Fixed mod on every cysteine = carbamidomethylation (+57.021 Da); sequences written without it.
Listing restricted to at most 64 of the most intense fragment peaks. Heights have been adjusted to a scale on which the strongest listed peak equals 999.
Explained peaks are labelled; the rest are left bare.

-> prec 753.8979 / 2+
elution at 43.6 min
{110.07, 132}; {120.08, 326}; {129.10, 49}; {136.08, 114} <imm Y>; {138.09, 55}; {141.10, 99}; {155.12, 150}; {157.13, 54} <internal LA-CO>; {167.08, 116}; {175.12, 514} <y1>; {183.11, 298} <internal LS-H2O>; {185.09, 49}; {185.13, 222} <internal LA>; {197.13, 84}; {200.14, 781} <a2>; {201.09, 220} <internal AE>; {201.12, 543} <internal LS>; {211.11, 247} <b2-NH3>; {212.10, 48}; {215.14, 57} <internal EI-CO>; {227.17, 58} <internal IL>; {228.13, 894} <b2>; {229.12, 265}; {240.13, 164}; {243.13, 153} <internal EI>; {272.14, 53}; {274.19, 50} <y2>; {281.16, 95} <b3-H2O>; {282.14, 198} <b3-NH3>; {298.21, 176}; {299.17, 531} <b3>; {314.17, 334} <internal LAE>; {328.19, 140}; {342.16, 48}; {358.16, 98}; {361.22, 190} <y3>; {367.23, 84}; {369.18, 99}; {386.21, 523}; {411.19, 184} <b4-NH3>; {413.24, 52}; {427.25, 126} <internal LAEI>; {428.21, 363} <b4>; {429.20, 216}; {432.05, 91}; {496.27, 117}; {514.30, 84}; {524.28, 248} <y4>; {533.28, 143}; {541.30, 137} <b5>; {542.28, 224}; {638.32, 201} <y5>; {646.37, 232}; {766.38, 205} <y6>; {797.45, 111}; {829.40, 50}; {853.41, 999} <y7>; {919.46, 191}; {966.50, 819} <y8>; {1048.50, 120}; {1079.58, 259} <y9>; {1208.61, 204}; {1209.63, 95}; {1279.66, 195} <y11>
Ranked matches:
1. NLAEILSQNYSVR 99%
Calculated monoisotopic mass: 1505.7838 Da | Explained intensity: 66% | Bond coverage: 11 of 12 | Source protein: Mesoderm induction early response protein 2 (MIER2, Q8N344) | Neutral mass: 1505.781 Da | Order not fixed by the main ion series: N1-L2

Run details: organism=Homo sapiens. How were the ions fragmented? By HCD.